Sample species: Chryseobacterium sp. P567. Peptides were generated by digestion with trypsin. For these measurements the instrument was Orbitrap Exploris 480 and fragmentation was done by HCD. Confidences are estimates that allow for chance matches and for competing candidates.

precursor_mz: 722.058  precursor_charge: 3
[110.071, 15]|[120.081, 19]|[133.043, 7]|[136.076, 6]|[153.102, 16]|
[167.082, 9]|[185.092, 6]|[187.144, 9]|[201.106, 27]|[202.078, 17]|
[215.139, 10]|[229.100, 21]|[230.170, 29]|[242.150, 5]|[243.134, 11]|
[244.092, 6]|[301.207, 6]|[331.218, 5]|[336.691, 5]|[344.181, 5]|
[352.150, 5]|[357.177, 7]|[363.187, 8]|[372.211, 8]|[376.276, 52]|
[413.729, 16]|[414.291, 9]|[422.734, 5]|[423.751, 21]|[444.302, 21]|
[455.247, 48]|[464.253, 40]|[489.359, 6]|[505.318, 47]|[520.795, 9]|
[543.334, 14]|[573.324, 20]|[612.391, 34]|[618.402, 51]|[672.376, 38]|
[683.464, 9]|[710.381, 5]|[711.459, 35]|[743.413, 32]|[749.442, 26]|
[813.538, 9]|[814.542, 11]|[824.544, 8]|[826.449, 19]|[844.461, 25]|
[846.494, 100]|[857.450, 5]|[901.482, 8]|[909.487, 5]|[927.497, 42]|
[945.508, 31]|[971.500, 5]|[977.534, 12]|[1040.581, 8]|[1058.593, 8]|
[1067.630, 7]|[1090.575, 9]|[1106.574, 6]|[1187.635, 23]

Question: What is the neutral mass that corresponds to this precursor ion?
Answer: In daltons, 2163.152, from (m/z − 1.00728) × 3.

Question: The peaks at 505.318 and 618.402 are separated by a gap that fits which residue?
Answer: Between the peaks lies a gap of 113.084, matching leucine or isoleucine (L/I), for which the residue mass is 113.084.

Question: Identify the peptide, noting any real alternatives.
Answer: [TMT6plex]-AIEEATTLEMPMLEK[TMT6plex] - almost certain

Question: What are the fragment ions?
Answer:
- 187.144: TL-CO internal
- 201.106: MP-CO internal
- 215.139: TL internal
- 229.100: MP internal
- 230.170: whole tag
- 243.134: IE internal
- 301.207: b1
- 344.181: TLE internal
- 376.276: y1
- 414.291: b2
- 423.751: y5^2
- 505.318: y2
- 543.334: b3
- 618.402: y3
- 672.376: b4
- 743.413: b5
- 749.442: y4
- 826.449: b6-H2O
- 844.461: b6
- 846.494: y5
- 927.497: b7-H2O
- 945.508: b7
- 977.534: y6
- 1040.581: b8-H2O
- 1058.593: b8
- 1106.574: y7
- 1187.635: b9